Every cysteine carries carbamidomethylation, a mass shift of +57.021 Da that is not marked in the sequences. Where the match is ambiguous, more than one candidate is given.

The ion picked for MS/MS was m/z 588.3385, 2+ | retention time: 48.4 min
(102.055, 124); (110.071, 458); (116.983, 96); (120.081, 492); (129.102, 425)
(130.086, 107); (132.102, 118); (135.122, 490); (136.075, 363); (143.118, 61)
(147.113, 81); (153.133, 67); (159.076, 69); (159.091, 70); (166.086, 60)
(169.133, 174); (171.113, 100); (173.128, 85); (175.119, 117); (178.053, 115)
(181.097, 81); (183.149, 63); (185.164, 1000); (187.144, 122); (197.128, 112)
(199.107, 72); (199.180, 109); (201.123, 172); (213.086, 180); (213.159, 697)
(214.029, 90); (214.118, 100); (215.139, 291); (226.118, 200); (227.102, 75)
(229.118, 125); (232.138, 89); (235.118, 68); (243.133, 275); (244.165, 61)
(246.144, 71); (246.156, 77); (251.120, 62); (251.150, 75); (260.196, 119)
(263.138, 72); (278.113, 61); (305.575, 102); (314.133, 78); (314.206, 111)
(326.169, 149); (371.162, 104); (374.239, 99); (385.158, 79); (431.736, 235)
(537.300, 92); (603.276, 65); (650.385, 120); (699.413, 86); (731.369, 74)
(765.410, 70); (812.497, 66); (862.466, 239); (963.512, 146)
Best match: VLTPDLYNKL
Reliability: 99%
Mods: none | Calculated monoisotopic mass: 1174.6598 Da | Precursor error: +2.3 ppm | Intensity explained: 37% | Bonds covered: 8 of 9 | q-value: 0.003 | Protein match: Creatine kinase M-type (Ckm, P07310) | Measured neutral mass: 1174.662 Da | Order taken from the database: V1-L2
Peak labels: 132.102 is y1 | 260.196 is y2 | 374.239 is y3 | 537.300 is y4 | 650.385 is y5 | 765.410 is y6 | 862.466 is y7 | 431.736 is y7²⁺ | 963.512 is y8 | 213.159 is b2 | 314.206 is b3 | 185.164 is a2 | 314.133 is internal TPD | 326.169 is internal PDL | 603.276 is internal PDLYN | 731.369 is internal PDLYNK | 136.075 is immonium Y

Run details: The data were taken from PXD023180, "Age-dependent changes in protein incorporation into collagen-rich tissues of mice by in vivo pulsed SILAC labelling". Organism of origin: Mus musculus. Male mice were fed a heavy-lysine SILAC diet for 3-week pulses at different ages (weaning to 7 weeks, with or without a 3-week light chase; 12–15 weeks; 42–45 weeks). The study measured new protein incorporation into cartilage, bone, skin and plasma to follow proteome turnover during skeletal growth and ageing. Sample conditions: treatment: pulsed SILAC heavy lysine diet. Digestion: trypsin. The method of fragmentation was HCD.